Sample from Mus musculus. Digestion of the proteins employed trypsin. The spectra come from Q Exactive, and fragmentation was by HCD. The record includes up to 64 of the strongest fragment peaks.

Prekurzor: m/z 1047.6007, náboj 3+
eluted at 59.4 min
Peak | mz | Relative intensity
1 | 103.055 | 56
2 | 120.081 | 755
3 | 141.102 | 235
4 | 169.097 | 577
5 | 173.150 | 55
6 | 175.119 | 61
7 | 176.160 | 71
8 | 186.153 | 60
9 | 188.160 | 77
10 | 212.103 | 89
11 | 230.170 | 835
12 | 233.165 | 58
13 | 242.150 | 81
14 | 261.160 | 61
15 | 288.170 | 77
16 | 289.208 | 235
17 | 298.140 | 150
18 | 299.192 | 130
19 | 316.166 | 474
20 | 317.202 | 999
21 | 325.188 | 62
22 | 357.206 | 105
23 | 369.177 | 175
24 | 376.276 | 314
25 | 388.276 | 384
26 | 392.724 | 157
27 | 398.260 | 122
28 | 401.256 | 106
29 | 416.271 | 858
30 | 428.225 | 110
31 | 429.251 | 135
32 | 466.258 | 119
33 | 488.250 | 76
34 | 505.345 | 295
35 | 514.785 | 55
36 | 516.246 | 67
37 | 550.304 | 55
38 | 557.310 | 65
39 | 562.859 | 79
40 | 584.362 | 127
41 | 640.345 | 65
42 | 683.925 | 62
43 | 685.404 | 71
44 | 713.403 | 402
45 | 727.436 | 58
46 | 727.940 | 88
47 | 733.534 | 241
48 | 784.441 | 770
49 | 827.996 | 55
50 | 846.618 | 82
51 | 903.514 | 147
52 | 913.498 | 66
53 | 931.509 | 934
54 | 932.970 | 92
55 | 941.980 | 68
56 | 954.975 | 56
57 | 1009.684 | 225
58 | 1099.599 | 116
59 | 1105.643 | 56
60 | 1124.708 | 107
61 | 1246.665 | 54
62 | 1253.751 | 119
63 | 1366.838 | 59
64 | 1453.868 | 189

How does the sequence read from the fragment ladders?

Precursor at m/z 1047.6007 and 3+, hence neutral mass 3139.780 Da.

y ladder as read from the C-terminus, with water plus a proton (19.018) as the base:
y1 376.276: +357.258 = K(+229.16)
y2 733.534: +357.258 = K(+229.16)
y3 846.618: +113.084 = L/I
y4 1009.684: +163.066 = Y
y5 1124.708: +115.024 = D
y6 1253.751: +129.043 = E
y7 1366.838: +113.087 = L/I
y8 1453.868: +87.030 = S
MH+ - last y ion: 1686.92 = a gap, left open

Reading from the N-terminal end, the b series starts at a proton (1.007):
b1 317.202: +316.195 = S with the terminal +229.16
b2 416.271: +99.069 = V
b4 584.362: +168.091 = a gap consistent with A + P
b5 713.403: +129.041 = E
b6 784.441: +71.038 = A
b7 931.509: +147.068 = F
b9 1099.599: +168.090 = a gap consistent with A + P
b10 1246.665: +147.066 = F

b 1246.665 plus y 1453.868 differs from the neutral mass plus two protons by 441.26 = a gap, left open

Sequence with mass gaps: (+229.16)-SV{168.091}EAF{168.090}F{441.26}SLEDYLK(+229.16)K(+229.16). Mass does not tell L from I, so L stands for either.

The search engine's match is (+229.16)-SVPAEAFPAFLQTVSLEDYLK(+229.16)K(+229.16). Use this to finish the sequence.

PA weighs 168.090, for the gap of 168.091.
PA weighs 168.090, for the gap of 168.090.
LQTV weighs 441.259, for the gap of 441.26.
Whole peptide: calculated 3139.778 Da, measured 3139.780.

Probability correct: 0.99
Assignments: 317.202 b(1) | 931.509 b(7) | 416.271 b(2) | 230.170 cleaved tag | 784.441 b(6) | 120.081 immonium F | 169.097 int(PA) | 316.166 int(AFP) | 713.403 b(5) | 388.276 a(2) | 376.276 y(1) | 505.345 y(4)²⁺ | 733.534 y(2) | 141.102 int(PA-CO) | 289.208 a(1) | 1009.684 y(4) | 1453.868 y(8) | 369.177 int(PAEA) | 298.140 int(PAE) | 903.514 a(7) | 429.251 int(PAFL) | 584.362 b(4) | 398.260 b(2)-H2O | 1253.751 y(6) | 1099.599 b(9) | 1124.708 y(5) | 727.940 y(8)²⁺ M+1 | 846.618 y(3) | 242.150 int(LQ) | 562.859 y(5)²⁺ | 685.404 a(5) | 516.246 int(PAEAF) | 913.498 b(7)-H2O | 557.310 int(PAFLQ) | 683.925 y(7)²⁺ | 261.160 int(FL) | 1366.838 y(7) | 727.436 y(8)²⁺ | 233.165 int(FL-CO) | 1105.643 y(15)²⁺ | 1246.665 b(10)